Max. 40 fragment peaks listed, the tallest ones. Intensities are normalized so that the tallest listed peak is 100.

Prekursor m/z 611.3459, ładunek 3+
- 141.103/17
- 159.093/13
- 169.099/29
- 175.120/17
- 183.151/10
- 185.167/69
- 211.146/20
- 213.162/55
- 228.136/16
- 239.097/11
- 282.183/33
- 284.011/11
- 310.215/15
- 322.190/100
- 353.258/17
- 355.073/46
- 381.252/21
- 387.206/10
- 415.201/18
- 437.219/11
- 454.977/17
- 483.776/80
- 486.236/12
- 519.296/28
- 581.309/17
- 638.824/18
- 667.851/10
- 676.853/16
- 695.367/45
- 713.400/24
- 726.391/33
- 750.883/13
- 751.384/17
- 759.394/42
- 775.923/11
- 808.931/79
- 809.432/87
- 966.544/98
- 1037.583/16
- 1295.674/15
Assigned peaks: {"141.103": "a2", "159.093": "imm(W)", "169.099": "b2", "175.120": "y1", "282.183": "b3", "310.215": "int(PLV)", "353.258": "a4", "381.252": "b4", "415.201": "int(VEW)", "483.776": "y9^2", "486.236": "int(VEWA)", "519.296": "y10^2", "667.851": "y12-18^2", "676.853": "y12^2", "713.400": "y6", "726.391": "y13^2", "775.923": "y14^2", "966.544": "y9", "1037.583": "y10"}
Best hit: APLVVEWAPGVTPKPDR (confidence 99%)
PTMs: none
Monoisotopic mass: 1830.9992 Da
Error: +9.1 ppm
Intensity explained: 42%
Bond coverage: 8 of 16
Taxon: Homo sapiens
Observed mass: 1831.016 Da
Order taken from the database: A1-P2, E6-W7, P9-V11, T12-D16

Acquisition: In terms of species, the sample is from Homo sapiens. MS2 fragmentation method: HCD.